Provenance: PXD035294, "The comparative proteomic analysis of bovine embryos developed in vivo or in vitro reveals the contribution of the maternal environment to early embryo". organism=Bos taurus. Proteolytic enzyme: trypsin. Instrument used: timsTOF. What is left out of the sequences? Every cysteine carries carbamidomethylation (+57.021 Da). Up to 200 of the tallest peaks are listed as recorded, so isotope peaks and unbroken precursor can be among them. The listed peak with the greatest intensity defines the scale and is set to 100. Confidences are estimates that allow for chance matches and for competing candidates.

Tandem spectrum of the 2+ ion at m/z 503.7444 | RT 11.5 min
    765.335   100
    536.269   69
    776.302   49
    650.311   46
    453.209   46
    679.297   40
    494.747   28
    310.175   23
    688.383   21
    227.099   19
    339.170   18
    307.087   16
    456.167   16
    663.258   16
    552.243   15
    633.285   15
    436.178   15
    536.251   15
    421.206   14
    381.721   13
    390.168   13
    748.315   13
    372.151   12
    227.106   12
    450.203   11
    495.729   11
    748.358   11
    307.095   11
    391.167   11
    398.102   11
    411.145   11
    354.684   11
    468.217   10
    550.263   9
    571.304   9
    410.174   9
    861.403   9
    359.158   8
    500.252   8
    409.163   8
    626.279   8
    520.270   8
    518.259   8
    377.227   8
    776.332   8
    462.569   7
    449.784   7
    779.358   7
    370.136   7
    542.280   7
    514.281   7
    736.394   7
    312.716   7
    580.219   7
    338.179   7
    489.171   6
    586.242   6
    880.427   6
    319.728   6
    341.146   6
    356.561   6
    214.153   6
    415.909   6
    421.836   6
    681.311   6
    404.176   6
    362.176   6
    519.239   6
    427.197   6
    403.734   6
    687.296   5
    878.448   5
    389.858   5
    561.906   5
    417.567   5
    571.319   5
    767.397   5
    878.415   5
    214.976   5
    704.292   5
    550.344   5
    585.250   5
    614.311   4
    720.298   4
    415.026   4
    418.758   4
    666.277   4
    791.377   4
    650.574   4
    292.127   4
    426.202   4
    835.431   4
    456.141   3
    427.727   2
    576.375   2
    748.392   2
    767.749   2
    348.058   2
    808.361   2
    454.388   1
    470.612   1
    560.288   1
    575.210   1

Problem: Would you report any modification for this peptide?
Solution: None.

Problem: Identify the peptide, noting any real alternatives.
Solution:
1. QIDNPEYK (confidence 99%)

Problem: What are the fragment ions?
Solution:
mz,ion
214.153,a2
310.175,y2
341.146,NPE internal
421.206,y3-H2O
453.209,b4-H2O
456.167,DNPE internal
518.259,y4-H2O
519.239,y4-NH3
536.269,y4
550.263,b5-H2O
633.285,y5-NH3
650.311,y5
679.297,b6-H2O
748.315,y6-NH3
765.335,y6
861.403,y7-NH3
878.415,y7

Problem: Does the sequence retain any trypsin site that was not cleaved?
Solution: There are none.